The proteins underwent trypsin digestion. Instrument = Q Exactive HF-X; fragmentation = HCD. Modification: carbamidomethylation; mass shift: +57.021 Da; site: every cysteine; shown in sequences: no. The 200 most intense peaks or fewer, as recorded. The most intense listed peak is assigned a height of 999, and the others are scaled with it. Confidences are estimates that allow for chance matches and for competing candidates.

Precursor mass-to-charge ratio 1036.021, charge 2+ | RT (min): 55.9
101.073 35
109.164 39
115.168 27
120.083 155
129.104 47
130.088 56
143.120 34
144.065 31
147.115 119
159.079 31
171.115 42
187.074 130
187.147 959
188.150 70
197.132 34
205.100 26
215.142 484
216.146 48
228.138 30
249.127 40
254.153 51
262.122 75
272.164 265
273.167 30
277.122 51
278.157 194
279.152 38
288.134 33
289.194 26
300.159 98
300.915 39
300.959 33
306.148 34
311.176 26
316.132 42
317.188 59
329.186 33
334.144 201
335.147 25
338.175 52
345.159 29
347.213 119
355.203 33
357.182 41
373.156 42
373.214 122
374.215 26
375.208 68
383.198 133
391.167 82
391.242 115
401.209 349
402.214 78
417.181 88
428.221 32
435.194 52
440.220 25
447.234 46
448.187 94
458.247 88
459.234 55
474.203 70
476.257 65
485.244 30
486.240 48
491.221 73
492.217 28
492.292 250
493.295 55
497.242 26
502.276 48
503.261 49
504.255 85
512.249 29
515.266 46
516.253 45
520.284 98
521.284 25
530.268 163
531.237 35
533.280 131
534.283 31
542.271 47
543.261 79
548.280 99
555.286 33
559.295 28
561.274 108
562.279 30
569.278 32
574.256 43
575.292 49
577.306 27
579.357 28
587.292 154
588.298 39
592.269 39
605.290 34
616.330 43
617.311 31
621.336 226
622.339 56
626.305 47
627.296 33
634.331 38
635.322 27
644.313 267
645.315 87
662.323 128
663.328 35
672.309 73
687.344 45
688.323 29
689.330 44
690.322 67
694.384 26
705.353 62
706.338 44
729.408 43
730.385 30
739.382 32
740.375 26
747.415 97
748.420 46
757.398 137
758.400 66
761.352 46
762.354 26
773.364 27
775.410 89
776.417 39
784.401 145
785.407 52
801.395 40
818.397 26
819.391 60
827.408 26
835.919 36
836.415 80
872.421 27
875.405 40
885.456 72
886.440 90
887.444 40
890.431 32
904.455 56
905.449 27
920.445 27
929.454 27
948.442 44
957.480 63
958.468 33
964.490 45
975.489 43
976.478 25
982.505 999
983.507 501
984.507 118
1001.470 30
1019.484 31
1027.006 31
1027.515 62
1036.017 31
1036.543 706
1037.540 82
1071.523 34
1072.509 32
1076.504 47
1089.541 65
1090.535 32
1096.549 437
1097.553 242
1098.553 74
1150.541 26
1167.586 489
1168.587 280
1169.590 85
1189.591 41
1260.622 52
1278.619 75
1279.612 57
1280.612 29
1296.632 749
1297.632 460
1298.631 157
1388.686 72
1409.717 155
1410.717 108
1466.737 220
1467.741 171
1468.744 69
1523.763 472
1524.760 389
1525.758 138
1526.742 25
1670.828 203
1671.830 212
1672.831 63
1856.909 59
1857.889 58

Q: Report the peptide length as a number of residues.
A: A total of 19 residues.

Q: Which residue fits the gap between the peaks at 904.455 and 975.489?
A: A gap of 71.034 fits alanine (A), residue mass 71.037.

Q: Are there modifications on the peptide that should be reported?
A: No.

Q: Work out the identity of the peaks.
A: 147.12 y1 +K, 278.16 y2 +M, 391.24 y3 +L, 492.29 y4 +T, 621.34 y5 +E, 784.40 y6 +Y, 885.46 y7 +T, 982.51 y8 +P, 1096.55 y9 +N, 1167.59 y10 +A, 1296.63 y11 +E, 1409.72 y12 +I, 1466.74 y13 +G, 1523.76 y14 +G, 1670.83 y15 +F, 835.92 y15 2+, 1856.91 y17 +GE, 215.14 b2 +TI, 272.16 b3 +G, 401.21 b4 +E, 548.28 b5 +F, 662.32 b7 +GG, 775.41 b8 +I, 904.46 b9 +E, 975.49 b10 +A, 1089.54 b11 +N, 129.10 y1-H2O, 130.09 y1-NH3, 964.49 y8-H2O, 575.29 y10-H2O 2+, 1278.62 y11-H2O, 827.41 y15-NH3 2+, 920.45 y17-NH3 2+, 197.13 b2-H2O, 254.15 b3-H2O, 383.20 b4-H2O, 530.27 b5-H2O, 587.29 b6-H2O, 644.31 b7-H2O, 757.40 b8-H2O, 886.44 b9-H2O, 957.48 b10-H2O, 1071.52 b11-H2O, 1072.51 b11-NH3, 187.15 a2, 373.21 a4, 520.28 a5, 634.33 a7, 747.42 a8, 1027.01 parent-H2O 2+, 1027.52 parent-NH3 2+, 1036.02 parent 2+, 143.12 int IG-CO, 159.08 int GE-CO, 171.12 int IG, 187.07 int GE, 205.10 int FG, 228.14 int GGI, 249.13 int EF-CO, 262.12 int FGG, 277.12 int EF, 300.16 int IGE, 316.13 int GEF-H2O, 334.14 int GEF, 357.18 int GGIE, 375.21 int FGGI, 391.17 int GEFG, 428.22 int IEAN, 491.22 int PTYE, 592.27 int PTYET, 705.35 int PTYETL, 120.08 imm(F), 188.15 a2 13C, 216.15 b2 13C, 273.17 b3 13C, 335.15 int GEF 13C, 374.22 a4 13C, 402.21 b4 13C, 493.30 y4 13C, 521.28 a5 13C, 588.30 b6-H2O 13C, 622.34 y5 13C, 645.32 b7-H2O 13C, 663.33 b7 13C, 748.42 a8 13C, 758.40 b8-H2O 13C, 776.42 b8 13C, 785.41 y6 13C, 887.44 b9-H2O 13C, 983.51 y8 13C, 984.51 y8 13C2, 1090.54 b11 13C, 1097.55 y9 13C, 1098.55 y9 13C2, 1168.59 y10 13C, 1169.59 y10 13C2, 1279.61 y11-H2O 13C, 1280.61 y11-H2O 13C2, 1297.63 y11 13C, 1298.63 y11 13C2, 1410.72 y12 13C, 1467.74 y13 13C, 1468.74 y13 13C2, 1524.76 y14 13C, 1525.76 y14 13C2, 1671.83 y15 13C, 1672.83 y15 13C2

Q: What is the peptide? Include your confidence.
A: TIGEFGGIEANPTYETLMK (prob. 0.99)

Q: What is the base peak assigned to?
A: The peak at m/z 982.505 belongs to y8, i.e. the last 8 residues (PTYETLMK), charge 1+.

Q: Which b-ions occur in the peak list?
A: b2, b3, b4, b5, b7, b8, b9, b10 and b11.

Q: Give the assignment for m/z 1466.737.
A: m/z 1466.737 = y13; the last 13 residues (GIEANPTYETLMK), charge 1+.